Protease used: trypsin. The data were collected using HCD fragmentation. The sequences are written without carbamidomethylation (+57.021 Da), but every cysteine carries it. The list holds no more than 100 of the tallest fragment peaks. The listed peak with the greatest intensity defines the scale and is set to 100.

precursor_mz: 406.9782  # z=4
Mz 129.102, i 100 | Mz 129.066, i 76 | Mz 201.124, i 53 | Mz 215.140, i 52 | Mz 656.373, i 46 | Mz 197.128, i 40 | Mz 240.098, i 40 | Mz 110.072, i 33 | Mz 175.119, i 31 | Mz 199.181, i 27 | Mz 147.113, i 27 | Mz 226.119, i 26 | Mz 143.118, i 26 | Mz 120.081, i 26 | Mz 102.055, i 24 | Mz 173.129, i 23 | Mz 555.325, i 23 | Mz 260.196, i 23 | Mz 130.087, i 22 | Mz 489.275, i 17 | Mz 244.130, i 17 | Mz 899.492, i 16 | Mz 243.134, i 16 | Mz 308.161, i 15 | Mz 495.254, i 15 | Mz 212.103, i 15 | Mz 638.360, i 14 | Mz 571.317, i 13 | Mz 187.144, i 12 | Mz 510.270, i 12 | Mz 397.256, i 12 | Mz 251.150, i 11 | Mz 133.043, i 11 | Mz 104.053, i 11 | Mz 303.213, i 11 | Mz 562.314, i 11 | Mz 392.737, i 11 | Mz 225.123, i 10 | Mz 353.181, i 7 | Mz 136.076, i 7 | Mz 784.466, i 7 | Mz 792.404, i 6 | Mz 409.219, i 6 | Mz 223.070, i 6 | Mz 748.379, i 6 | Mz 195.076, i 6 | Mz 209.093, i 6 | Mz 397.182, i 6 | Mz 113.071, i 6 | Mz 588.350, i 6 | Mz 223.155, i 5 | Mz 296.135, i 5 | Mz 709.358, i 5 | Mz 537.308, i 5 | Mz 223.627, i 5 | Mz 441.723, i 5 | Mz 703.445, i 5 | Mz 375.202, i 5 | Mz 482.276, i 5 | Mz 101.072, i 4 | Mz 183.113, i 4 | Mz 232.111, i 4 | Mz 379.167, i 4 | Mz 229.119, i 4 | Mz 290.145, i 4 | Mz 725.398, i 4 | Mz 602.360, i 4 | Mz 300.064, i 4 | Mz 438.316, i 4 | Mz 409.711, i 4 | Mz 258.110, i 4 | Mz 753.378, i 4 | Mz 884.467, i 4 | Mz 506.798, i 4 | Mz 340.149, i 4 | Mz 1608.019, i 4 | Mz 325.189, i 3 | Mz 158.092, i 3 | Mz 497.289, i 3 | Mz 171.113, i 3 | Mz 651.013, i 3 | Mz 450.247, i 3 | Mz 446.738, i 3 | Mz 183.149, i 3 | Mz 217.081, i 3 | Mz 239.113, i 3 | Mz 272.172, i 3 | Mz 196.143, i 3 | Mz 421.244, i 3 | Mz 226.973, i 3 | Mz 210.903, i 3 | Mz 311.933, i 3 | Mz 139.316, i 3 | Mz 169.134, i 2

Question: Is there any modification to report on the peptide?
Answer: No modification to report.

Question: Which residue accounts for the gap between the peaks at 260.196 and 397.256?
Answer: That is a gap of 137.060, so it matches histidine (H) (residue mass 137.059).

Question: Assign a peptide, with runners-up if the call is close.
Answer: {"EQIIELDKTGTHLK": 0.99}

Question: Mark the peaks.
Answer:
ion	m/z
y1-H2O	129.102
y6	656.373
b2-H2O	240.098
immonium H	110.072
y1	147.113
a1	102.055
y5	555.325
y2	260.196
y1-NH3	130.087
y8	899.492
y6-H2O	638.360
y10^2+	571.317
y3	397.256
y10-H2O^2+	562.314
y7^2+	392.737
b3-H2O	353.181
y7	784.466
internal GTHL	409.219
internal TGTH	397.182
internal GTH	296.135
y5-H2O	537.308
immonium Q	101.072
b2	258.110
y9^2+	506.798
y8^2+	450.247

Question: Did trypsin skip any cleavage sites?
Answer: Missed after K8; count 1.

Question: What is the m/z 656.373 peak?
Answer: The ion y6 gives the peak at m/z 656.373; it corresponds to the last 6 residues (TGTHLK), charge 1+.

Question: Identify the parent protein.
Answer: Dystonin (DST, Q03001), residues 6650 to 6663.

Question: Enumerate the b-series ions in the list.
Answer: b2.